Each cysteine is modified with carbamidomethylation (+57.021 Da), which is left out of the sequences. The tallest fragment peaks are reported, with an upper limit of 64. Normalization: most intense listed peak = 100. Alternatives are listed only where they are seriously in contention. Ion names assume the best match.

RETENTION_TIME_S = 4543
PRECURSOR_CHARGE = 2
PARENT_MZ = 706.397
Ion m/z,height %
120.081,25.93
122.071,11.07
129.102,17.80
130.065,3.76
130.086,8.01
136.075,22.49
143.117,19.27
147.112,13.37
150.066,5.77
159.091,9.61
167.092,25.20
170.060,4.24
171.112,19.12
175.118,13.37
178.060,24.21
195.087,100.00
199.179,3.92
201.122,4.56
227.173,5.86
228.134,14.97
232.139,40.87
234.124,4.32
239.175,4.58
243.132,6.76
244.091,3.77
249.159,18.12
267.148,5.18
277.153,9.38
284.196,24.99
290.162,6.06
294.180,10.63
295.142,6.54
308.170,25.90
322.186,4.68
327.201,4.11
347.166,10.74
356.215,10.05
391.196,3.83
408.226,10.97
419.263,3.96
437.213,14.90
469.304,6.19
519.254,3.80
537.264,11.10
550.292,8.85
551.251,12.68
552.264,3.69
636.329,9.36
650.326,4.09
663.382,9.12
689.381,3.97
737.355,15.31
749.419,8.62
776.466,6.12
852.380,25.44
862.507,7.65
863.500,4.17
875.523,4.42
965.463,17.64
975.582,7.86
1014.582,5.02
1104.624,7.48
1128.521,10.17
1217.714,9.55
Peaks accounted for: 195.087 b(2), 120.081 imm F, 308.170 b(3), 167.092 a(2), 129.102 y(1)-H2O, 437.213 b(4), 147.112 y(1), 537.264 y(4), 408.226 y(3), 294.180 y(2), 356.215 internal-LEL, 1217.714 y(10), 277.153 y(2)-NH3, 636.329 y(5), 663.382 b(6), 550.292 b(5), 749.419 y(6), 130.086 y(1)-NH3, 975.582 y(8), 862.507 y(7), 1104.624 y(9), 243.132 internal-LE, 469.304 internal-LELL, 776.466 b(7), 290.162 b(3)-H2O, 227.173 internal-LL, 875.523 b(8), 199.179 internal-LL-CO, 391.196 y(3)-NH3, 519.254 y(4)-H2O, 244.091 internal-EN
Best candidate: GHLELLLVENFK
Confidence: 99%
PTMs: none; Elemental formula: C66H106N16O18; Monoisotopic mass: 1410.7871 Da; Matched intensity: 51%; Bond coverage: 10 of 11; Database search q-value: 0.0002; Observed mass: 1410.779 Da; Order taken from the database: G1-H2

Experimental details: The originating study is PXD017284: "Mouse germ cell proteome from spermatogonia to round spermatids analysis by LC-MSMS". The specimen is from Mus musculus. Conditions of this sample: material: male germ cells; fraction: fraction 3. Digestion was done with trypsin. Data were collected with HCD fragmentation on Q Exactive HF.